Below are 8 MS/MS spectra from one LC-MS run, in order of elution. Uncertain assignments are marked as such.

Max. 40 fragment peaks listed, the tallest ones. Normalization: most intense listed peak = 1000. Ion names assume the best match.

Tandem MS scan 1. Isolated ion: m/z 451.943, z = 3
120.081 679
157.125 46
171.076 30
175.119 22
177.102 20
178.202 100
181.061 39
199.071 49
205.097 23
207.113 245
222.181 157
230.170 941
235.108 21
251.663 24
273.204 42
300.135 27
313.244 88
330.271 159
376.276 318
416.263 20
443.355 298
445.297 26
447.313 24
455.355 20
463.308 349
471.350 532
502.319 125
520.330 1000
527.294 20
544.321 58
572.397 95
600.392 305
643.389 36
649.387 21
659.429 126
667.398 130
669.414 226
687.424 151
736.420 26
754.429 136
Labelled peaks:
y1+ 376.276
y2+ 463.308
y3+ 520.330
y4+ 667.398
y5+ 754.429
b2+ 471.350
b3+ 600.392
b4+ 687.424
y2-H2O+ 445.297
y3-H2O+ 502.319
y3-H2O++ 251.663
y4-H2O+ 649.387
y5-H2O+ 736.420
b4-H2O+ 669.414
a1+ 330.271
a2+ 443.355
a3+ 572.397
a4+ 659.429
int(FG-CO) 177.102
int(FG) 205.097
int(SF-CO) 207.113
int(SF) 235.108
Imm-F 120.081
tag ion 230.170
Rank 1: K[TMT6plex]IESFGSK[TMT6plex]
ID confidence: 0.90
Backbone bonds with an ion: 6 of 7
Order not fixed by the main ion series: K1-I2

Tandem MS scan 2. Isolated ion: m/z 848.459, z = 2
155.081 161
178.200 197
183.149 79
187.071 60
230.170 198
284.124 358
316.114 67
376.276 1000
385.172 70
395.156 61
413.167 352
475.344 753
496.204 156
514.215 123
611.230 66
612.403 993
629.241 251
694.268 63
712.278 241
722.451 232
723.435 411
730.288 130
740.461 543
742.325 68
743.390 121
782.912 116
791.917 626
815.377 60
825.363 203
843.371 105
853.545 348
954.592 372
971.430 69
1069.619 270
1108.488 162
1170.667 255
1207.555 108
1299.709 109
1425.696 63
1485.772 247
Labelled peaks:
y1+ 376.276
y2+ 475.344
y3+ 612.403
y4+ 740.461
y5+ 853.545
y6+ 954.592
y7+ 1069.619
y8+ 1170.667
y9+ 1299.709
y11+ 1485.772
y11++ 743.390
y12++ 791.917
b7+ 742.325
b8+ 843.371
y4-H2O+ 722.451
y4-NH3+ 723.435
y12-H2O++ 782.912
b8-H2O+ 825.363
a2+ 183.149
a8+ 815.377
int(PG) 155.081
int(GE) 187.071
int(PGE) 284.124
int(GEE) 316.114
int(PGEE) 413.167
int(PGEET) 514.215
int(PGEETD) 629.241
tag ion 230.170
Rank 1: IPGEETDTIQHVK[TMT6plex]
ID confidence: 0.99
Backbone bonds with an ion: 11 of 12
Order not fixed by the main ion series: G3-E4

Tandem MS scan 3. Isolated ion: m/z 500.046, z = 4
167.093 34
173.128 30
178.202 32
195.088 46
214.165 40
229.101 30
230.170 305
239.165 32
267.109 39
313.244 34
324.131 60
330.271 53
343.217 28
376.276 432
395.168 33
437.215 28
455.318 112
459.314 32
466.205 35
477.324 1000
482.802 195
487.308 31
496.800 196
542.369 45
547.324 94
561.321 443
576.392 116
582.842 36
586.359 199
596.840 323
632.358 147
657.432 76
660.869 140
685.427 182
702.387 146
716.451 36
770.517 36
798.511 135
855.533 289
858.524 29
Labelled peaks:
y1+ 376.276
y2+ 477.324
y2++ 239.165
y3+ 576.392
b2+ 455.318
b3+ 586.359
b4+ 685.427
b4++ 343.217
b5+ 798.511
b6+ 855.533
b7++ 496.800
b8++ 561.321
b9++ 596.840
b10++ 632.358
b11++ 660.869
y2-H2O+ 459.314
y5-H2O+ 716.451
y7-H2O+ 858.524
b12-H2O++ 702.387
a1+ 330.271
a4+ 657.432
a5+ 770.517
int(GH-CO) 167.093
int(GH) 195.088
int(PM) 229.101
int(HE) 267.109
int(GHE) 324.131
int(GHEA) 395.168
int(LGHE) 437.215
tag ion 230.170
Rank 1: K[TMT6plex]PMVLGHEAAGTVTK[TMT6plex]
ID confidence: 0.90
Lower-ranked matches: [TMT6plex]-KPMVLGHEAAGTVTK[TMT6plex] 0.05
The doubt is over which residue is modified.
Backbone bonds with an ion: 13 of 14
Order not fixed by the main ion series: K1-P2

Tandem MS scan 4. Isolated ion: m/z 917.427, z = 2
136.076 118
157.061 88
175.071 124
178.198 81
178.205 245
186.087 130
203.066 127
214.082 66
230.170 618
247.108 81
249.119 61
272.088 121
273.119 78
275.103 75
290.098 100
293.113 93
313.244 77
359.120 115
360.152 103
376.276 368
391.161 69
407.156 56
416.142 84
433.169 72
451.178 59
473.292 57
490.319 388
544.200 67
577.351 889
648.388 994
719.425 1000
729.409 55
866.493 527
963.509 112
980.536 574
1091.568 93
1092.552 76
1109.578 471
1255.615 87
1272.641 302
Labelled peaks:
y1+ 376.276
y2+ 490.319
y3+ 577.351
y4+ 648.388
y5+ 719.425
y6+ 866.493
y7+ 980.536
y8+ 1109.578
y9+ 1272.641
b2+ 203.066
b3+ 290.098
y2-NH3+ 473.292
y7-NH3+ 963.509
y8-H2O+ 1091.568
y8-NH3+ 1092.552
y9-NH3+ 1255.615
b3-H2O+ 272.088
b4-H2O+ 359.120
b5-H2O+ 416.142
b6-H2O+ 544.200
a2+ 175.071
int(GQ) 186.087
int(SGQ) 273.119
int(YE-H2O) 275.103
int(YE) 293.113
int(SSGQ) 360.152
int(ENF) 391.161
int(YEN) 407.156
Imm-Y 136.076
tag ion 230.170
Rank 1: SDSSGQYENFAASNK[TMT6plex]
ID confidence: 0.99
Backbone bonds with an ion: 11 of 14
Order not fixed by the main ion series: S1-D2, S4-Q6

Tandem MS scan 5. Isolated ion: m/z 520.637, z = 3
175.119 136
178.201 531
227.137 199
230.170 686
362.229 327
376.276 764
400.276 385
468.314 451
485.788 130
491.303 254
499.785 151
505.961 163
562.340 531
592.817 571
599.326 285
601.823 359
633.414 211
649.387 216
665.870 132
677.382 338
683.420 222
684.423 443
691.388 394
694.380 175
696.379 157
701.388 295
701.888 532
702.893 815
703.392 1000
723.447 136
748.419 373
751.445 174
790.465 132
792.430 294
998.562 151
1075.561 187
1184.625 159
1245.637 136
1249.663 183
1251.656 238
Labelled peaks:
y1+ 376.276
y2+ 491.303
y3+ 562.340
y4+ 691.388
y5+ 792.430
y7+ 1075.561
b6+ 998.562
b6++ 499.785
b8+ 1184.625
b8++ 592.817
b2-NH3+ 468.314
b4-NH3+ 751.445
tag ion 230.170
Rank 1: [TMT6plex]-VRPWTEADK[TMT6plex]
ID confidence: 0.99
Backbone bonds with an ion: 6 of 8
Peptide ends: one end was not made by the enzyme
Order not fixed by the main ion series: V1-R2, P3-W4

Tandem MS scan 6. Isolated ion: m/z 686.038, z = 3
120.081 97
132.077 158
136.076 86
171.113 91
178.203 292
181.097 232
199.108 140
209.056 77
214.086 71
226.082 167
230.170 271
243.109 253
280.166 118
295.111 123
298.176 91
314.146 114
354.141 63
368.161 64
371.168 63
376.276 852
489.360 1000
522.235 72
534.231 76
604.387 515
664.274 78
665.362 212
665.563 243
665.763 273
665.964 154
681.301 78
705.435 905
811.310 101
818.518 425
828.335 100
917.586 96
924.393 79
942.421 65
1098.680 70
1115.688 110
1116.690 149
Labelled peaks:
y1+ 376.276
y2+ 489.360
y3+ 604.387
y4+ 705.435
y5+ 818.518
y6+ 917.586
y8+ 1115.688
b2+ 243.109
b3+ 314.146
b4+ 371.168
b5+ 534.231
b6+ 681.301
b7+ 828.335
b2-NH3+ 226.082
b4-NH3+ 354.141
b6-NH3+ 664.274
b7-NH3+ 811.310
b8-NH3+ 924.393
int(PT-CO) 171.113
int(PT-H2O) 181.097
int(PT) 199.108
int(PTV-H2O) 280.166
int(FM[Oxidation]) 295.111
int(PTV) 298.176
int(GYF) 368.161
Imm-F 120.081
Imm-Y 136.076
tag ion 230.170
y8+ iso1 1116.690
Rank 1: NQAGYFM[Oxidation]LPTVITDIK[TMT6plex]
ID confidence: 0.99
Backbone bonds with an ion: 13 of 15
Order not fixed by the main ion series: N1-Q2, P9-T10

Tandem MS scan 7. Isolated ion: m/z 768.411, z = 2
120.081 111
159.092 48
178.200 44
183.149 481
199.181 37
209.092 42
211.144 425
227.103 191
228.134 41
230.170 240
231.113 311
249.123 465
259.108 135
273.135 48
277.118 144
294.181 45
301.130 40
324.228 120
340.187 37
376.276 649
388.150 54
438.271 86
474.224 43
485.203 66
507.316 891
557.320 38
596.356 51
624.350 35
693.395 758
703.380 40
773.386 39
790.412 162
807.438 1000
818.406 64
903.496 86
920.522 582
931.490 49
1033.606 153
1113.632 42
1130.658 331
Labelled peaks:
y1+ 376.276
y2+ 507.316
y3+ 693.395
y4+ 807.438
y5+ 920.522
y6+ 1033.606
y7+ 1130.658
b2+ 277.118
y4-NH3+ 790.412
y5-NH3+ 903.496
y7-NH3+ 1113.632
y7-NH3++ 557.320
b2-H2O+ 259.108
b3-H2O+ 388.150
b4-H2O+ 485.203
a2+ 249.123
int(PL-CO) 183.149
int(EP-H2O) 209.092
int(PL) 211.144
int(EP) 227.103
int(LN) 228.134
int(NW-CO) 273.135
int(NW) 301.130
int(PLL) 324.228
int(EPL) 340.187
int(PLLN) 438.271
int(PLLNW) 624.350
Imm-F 120.081
Imm-W 159.092
tag ion 230.170
Rank 1: EFEPLLNWMK[TMT6plex]
ID confidence: 0.99
Backbone bonds with an ion: 8 of 9
Order not fixed by the main ion series: E1-F2

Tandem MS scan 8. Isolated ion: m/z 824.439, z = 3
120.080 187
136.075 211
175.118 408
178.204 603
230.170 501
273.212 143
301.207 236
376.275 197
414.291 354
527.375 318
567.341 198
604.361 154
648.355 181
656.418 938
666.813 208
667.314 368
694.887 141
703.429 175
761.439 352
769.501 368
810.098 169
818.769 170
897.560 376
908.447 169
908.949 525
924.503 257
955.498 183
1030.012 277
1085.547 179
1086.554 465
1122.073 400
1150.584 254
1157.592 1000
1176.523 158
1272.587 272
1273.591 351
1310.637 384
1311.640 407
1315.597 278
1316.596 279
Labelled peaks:
y1+ 175.118
y7+ 955.498
y10+ 1310.637
y14++ 908.447
b1+ 301.207
b2+ 414.291
b3+ 527.375
b4+ 656.418
b5+ 769.501
b6+ 897.560
a1+ 273.212
precursor-NH3+++ 818.769
Imm-F 120.080
Imm-Y 136.075
tag ion 230.170
y10+ iso1 1311.640
Rank 1: [TMT6plex]-ALLELQLEPEELYQTFQR and a sodium ion in place of a proton (+21.982 Da), position not fixed by the fragments
ID confidence: 0.45
Lower-ranked matches: [TMT6plex]-ALLELQLEPEEIYQTFQR, carrying a sodium ion in place of a proton (+21.982 Da) at an undetermined site 0.45
Leucine and isoleucine cannot be told apart here.

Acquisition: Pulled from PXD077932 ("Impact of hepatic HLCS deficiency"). Biological source: Mus musculus. Conditions of this sample: run type: fraction series; material: liver; genotype: Hlcs floxed; time: 24 h fasted; tmt mix: eGFP-injected control and iCre-injected Hlcs liver knockout; fraction: 6. The proteins had been digested by trypsin. Peptides were fragmented with HCD and the spectra were recorded on Orbitrap Fusion Lumos.